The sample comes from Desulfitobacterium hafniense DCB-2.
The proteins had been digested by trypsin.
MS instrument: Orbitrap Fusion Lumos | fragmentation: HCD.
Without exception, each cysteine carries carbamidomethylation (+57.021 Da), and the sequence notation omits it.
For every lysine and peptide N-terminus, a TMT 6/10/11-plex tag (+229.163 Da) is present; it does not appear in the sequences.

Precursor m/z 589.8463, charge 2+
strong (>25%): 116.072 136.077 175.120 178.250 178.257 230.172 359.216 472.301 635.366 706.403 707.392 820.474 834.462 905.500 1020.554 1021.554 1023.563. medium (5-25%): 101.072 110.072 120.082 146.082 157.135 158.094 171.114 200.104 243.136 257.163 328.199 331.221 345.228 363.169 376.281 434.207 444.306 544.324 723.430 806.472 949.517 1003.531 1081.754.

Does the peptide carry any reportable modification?
No.

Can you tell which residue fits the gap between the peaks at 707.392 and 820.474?
The step is 113.082; leucine or isoleucine (L/I) has residue mass 113.084 and matches it.

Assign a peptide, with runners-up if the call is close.
EIYAQAVR
How sure: very high
Close rivals: nothing close

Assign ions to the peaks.
immonium Q 101.072, immonium Y 136.077, y1-NH3 158.094, int. AV 171.114, y1 175.120, int. AQ 200.104, tag ion 230.172, y2-NH3 257.163, y3-NH3 328.199, a1 331.221, y3 345.228, b1 359.216, int. YAQ 363.169, int. YAQA 434.207, a2 444.306, b2 472.301, y5 544.324, b3 635.366, b4 706.403, y6 707.392, a5 806.472, y7 820.474, b5 834.462, b6 905.500